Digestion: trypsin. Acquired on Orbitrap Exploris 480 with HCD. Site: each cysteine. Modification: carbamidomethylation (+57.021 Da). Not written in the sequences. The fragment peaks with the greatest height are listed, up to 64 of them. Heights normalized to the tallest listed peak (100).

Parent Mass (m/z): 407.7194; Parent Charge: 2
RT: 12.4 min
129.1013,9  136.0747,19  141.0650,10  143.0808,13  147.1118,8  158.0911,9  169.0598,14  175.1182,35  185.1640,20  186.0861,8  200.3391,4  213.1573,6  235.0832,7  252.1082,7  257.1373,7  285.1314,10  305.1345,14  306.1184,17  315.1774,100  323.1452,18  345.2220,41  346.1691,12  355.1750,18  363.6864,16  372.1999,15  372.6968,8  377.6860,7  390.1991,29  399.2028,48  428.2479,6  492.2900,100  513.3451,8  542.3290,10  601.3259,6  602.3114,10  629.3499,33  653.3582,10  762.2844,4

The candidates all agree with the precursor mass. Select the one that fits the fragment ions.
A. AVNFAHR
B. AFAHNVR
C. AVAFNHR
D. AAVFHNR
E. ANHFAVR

Candidate E. Per candidate, the matched b and y ions number 2 for A, 2 for B, 2 for C, 3 for D and 8 for E.

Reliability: 0.95
Matched peaks: a2 at 158.0911 | b2-NH3 at 169.0598 | y1 at 175.1182 | b2 at 186.0861 | internal NH at 252.1082 | internal HF-CO at 257.1373 | internal HF at 285.1314 | b3-H2O at 305.1345 | b3-NH3 at 306.1184 | y5(2+) at 315.1774 | b3 at 323.1452 | y3 at 345.2220 | y6-NH3(2+) at 363.6864 | y6(2+) at 372.1999 | precursor-NH3(2+) at 399.2028 | y4 at 492.2900 | y5 at 629.3499